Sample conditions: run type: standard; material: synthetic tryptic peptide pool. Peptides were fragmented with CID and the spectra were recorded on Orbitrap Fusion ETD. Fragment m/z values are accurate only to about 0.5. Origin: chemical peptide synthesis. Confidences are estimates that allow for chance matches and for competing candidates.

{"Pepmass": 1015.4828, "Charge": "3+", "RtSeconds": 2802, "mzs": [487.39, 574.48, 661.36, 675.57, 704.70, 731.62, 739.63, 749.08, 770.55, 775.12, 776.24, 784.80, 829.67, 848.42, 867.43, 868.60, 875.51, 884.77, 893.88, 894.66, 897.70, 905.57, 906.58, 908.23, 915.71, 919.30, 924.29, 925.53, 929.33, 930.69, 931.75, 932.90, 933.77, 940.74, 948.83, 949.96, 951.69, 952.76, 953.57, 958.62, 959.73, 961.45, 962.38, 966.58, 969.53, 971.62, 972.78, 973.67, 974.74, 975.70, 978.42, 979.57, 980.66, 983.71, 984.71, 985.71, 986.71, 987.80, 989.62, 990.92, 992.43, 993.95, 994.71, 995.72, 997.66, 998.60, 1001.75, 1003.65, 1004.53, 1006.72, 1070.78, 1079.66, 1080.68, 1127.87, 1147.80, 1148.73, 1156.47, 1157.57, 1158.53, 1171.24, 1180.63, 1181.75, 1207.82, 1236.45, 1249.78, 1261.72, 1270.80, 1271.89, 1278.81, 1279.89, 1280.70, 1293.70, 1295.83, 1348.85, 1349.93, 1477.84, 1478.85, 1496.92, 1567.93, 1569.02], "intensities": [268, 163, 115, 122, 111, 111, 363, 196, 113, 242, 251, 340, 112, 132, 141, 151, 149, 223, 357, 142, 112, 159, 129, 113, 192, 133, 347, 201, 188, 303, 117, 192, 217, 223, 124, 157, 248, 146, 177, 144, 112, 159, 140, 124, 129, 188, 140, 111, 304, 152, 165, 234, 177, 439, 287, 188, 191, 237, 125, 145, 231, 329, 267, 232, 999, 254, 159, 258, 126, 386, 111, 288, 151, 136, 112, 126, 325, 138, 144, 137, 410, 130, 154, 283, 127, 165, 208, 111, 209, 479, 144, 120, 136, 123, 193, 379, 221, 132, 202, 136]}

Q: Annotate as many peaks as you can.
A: 487.39 [y4], 574.48 [y5], 661.36 [y6], 905.57 [y8], 992.43 [y9], 1079.66 [y10], 1180.63 [y11], 1293.70 [y12], 1477.84 [y14], 739.63 [y14²⁺], 775.12 [y15²⁺], 848.42 [y16²⁺], 1207.82 [b11], 1278.81 [b12], 1349.93 [b13], 675.57 [b13²⁺], 1496.92 [b14], 749.08 [b14²⁺], 1567.93 [b15], 784.80 [b15²⁺], 983.71 [b19²⁺], 1070.78 [b21²⁺], 1236.45 [b24²⁺], 1279.89 [b25²⁺], 924.29 [b18-H2O²⁺], 974.74 [b19-H2O²⁺], 1080.68 [y10+i], 1181.75 [y11+i], 1478.85 [y14+i], 1569.02 [b15+i]

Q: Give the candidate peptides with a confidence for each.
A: PLESLSLHGC[Carbamidomethyl]LAAM[Oxidation]APSITSSEDSSPSQR
Assignment confidence: firm, 99%
Not ruled out: none

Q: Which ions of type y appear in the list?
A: y4, y5, y6, y8, y9, y10, y11, y12, y14, y15 and y16.

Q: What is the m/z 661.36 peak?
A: You are looking at y6 at m/z 661.36, which corresponds to the last 6 residues (SSPSQR), charge 1+.

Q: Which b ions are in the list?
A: b11, b12, b13, b14, b15, b19, b21, b24 and b25.